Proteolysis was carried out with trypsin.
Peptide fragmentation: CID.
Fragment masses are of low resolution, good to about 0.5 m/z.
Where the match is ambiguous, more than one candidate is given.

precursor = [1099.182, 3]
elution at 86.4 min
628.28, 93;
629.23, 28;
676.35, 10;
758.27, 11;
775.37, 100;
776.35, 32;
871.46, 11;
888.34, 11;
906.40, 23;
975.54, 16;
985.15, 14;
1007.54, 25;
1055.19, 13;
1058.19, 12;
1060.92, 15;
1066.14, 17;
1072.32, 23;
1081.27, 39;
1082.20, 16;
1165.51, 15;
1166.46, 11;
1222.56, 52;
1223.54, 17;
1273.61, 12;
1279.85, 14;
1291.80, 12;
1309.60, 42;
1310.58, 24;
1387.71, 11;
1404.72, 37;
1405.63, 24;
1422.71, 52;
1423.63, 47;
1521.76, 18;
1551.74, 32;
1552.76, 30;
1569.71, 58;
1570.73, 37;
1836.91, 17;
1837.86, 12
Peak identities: 758.27 (y20+++), 1165.51 (y21++ +G), 1222.56 (y23++ +GG), 1279.85 (y24++ +D), 1404.72 (y26++ +HL), 1060.92 (y30+++), 906.40 (b19++), 1072.32 (b22++ +DAF), 1309.60 (b26-H2O++)
First choice: DVVSSHLDGGGSVGEEGVEDAFELLHEINER
Chance of being right: 60%
Alternative assignments: none